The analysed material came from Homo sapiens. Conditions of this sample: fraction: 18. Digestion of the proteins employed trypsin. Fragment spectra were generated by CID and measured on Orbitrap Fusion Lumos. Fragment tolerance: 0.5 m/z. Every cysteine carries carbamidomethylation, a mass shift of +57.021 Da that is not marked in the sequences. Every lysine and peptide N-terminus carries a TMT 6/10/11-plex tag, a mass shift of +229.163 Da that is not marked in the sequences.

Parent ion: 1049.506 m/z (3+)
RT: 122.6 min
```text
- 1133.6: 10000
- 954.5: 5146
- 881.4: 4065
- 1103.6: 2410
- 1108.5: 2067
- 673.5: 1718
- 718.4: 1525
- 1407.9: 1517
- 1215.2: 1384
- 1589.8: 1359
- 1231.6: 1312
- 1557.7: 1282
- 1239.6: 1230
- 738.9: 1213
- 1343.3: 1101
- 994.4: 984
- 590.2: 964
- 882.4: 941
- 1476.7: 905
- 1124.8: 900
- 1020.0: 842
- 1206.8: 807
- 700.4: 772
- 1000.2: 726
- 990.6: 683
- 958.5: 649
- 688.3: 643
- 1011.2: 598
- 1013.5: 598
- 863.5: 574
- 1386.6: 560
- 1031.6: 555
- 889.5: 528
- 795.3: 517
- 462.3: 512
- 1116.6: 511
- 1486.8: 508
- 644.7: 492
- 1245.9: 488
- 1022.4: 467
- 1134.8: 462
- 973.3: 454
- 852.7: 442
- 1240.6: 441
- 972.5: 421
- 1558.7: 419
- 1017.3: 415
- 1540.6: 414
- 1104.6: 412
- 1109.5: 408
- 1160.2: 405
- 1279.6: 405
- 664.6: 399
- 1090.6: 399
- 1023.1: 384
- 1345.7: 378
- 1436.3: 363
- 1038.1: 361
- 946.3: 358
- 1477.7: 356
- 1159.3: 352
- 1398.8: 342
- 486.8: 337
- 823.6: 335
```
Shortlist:
* MQAQSNTIQGGMIGNFMNIYQQEGTR [near certain]
Mods: only the fixed ones; Elemental formula: C129[13C]4H213N38[15N]O43S3; Calculated mass: 3145.4946 Da; Cleavages seen: 19 of 25; Protein: Kidney mitochondrial carrier protein 1 (SLC25A30, Q5SVS4); Residues: 134-159; Measured neutral mass: 3145.496 Da; Order not shown by the fragments: M1-Q4, S5-N6, G14-N15
Peak assignments: 462.3 = y4 | 590.2 = y5 | 673.5 = b11²⁺ | 688.3 = b4 | 700.4 = y6-H2O | 718.4 = y6 | 738.9 = b12²⁺ | 795.3 = b13²⁺ | 863.5 = y7-H2O | 881.4 = y7 | 882.4 = y7 13C | 889.5 = b6 | 954.5 = b16²⁺ | 958.5 = y17²⁺ | 972.5 = b7-H2O | 990.6 = b7 | 994.4 = y8 | 1013.5 = y18-H2O²⁺ | 1020.0 = b17²⁺ | 1090.6 = y9-H2O | 1103.6 = b8 | 1104.6 = b8 13C | 1108.5 = y9 | 1109.5 = y9 13C | 1124.8 = b19-H2O²⁺ | 1133.6 = b19²⁺ | 1215.2 = b20²⁺ | 1231.6 = b9 | 1239.6 = y10 | 1240.6 = y10 13C | 1343.3 = b22²⁺ | 1345.7 = b11 | 1386.6 = y11 | 1407.9 = b23²⁺ | 1436.3 = b24²⁺ | 1476.7 = b12 | 1486.8 = b25²⁺ | 1557.7 = y13 | 1558.7 = y13 13C | 1589.8 = b13